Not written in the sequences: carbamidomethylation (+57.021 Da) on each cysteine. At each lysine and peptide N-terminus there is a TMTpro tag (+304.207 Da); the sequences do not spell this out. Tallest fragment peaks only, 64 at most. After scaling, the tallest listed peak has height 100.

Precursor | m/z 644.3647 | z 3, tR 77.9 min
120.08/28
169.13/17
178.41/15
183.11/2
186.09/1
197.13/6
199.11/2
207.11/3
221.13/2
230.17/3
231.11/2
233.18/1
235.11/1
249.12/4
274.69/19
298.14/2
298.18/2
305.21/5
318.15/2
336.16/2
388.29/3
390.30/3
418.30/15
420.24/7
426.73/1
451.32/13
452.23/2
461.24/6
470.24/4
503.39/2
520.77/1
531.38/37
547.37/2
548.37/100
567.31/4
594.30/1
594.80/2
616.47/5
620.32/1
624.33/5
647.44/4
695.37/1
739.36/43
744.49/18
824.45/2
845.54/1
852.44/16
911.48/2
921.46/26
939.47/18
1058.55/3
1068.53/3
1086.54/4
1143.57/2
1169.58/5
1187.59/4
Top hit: DFGDLSFTPVPK (prob. 99%)
Mods: only the fixed ones
Error: +1.3 ppm
Intensity explained: 77%
Backbone bonds with an ion: 11 of 11
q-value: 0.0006
From protein: Arginase-2, mitochondrial (ARG2, P78540)
Protein positions: 67-78
Taxon: Homo sapiens
Neutral mass: 1930.072 Da
Order taken from the database: none
Fragment annotation: {"y1": 451.32, "y2": 548.37, "y2++": 274.69, "y3": 647.44, "y4": 744.49, "y5": 845.54, "b1": 420.24, "b2": 567.31, "b3": 624.33, "b4": 739.36, "b5": 852.44, "b6": 939.47, "b7": 1086.54, "b8": 1187.59, "b6-H2O": 921.46, "b7-H2O": 1068.53, "b8-H2O": 1169.58, "a5": 824.45, "a6": 911.48, "a7": 1058.55, "int(PV-CO)": 169.13, "int(PV)": 197.13, "int(TP)": 199.11, "int(SF-CO)": 207.11, "int(FT-CO)": 221.13, "int(FT-H2O)": 231.11, "int(SF)": 235.11, "int(FT)": 249.12, "int(TPV)": 298.18, "int(SFT-H2O)": 318.15, "int(SFT)": 336.16, "immonium F": 120.08, "whole tag": 305.21}

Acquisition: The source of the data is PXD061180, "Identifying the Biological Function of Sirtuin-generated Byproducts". The sample originates from Homo sapiens. Conditions of this sample: strain: HCT116; material: cell lysate; extract: soluble fraction after 48-58 °C heat gradient; multiplexed treatments: water control, O-acetyl-ADP-ribose, ADP-ribose, nicotinamide, NAD, AMP (1 mM each). Enzyme: trypsin. Tandem mass spectra were obtained on Orbitrap Fusion Lumos by means of HCD fragmentation.